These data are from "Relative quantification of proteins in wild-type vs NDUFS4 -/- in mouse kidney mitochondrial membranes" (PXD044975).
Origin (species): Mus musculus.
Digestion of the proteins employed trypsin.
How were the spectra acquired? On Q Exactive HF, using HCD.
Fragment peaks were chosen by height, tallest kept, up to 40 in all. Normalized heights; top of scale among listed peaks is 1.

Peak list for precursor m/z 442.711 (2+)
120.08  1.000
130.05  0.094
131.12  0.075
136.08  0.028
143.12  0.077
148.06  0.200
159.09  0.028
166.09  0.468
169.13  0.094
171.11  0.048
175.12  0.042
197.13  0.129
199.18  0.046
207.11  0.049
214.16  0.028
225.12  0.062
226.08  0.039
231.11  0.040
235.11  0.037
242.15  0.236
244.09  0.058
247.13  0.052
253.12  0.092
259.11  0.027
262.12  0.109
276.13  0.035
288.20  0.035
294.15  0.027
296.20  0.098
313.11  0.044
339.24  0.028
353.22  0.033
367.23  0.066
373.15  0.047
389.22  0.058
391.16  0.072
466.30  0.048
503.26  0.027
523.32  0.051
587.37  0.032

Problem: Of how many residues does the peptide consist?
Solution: Its length is 7 residues.

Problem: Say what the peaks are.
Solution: 166.09 [y1 +F], 253.12 [y2 +S], 242.15 [b2 +IQ], 389.22 [b3 +F], 503.26 [b4 +N], 235.11 [y2-H2O], 225.12 [b2-NH3], 214.16 [a2], 226.08 [NE-H2O internal], 244.09 [NE internal], 262.12 [FN internal], 276.13 [QF internal], 373.15 [FNE-H2O internal], 391.16 [FNE internal], 120.08 [imm(F)]

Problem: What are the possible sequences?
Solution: IQFNESF (0.95)

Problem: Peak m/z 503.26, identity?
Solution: The ion b4 accounts for m/z 503.26: the first 4 residues (IQFN), charge 1+.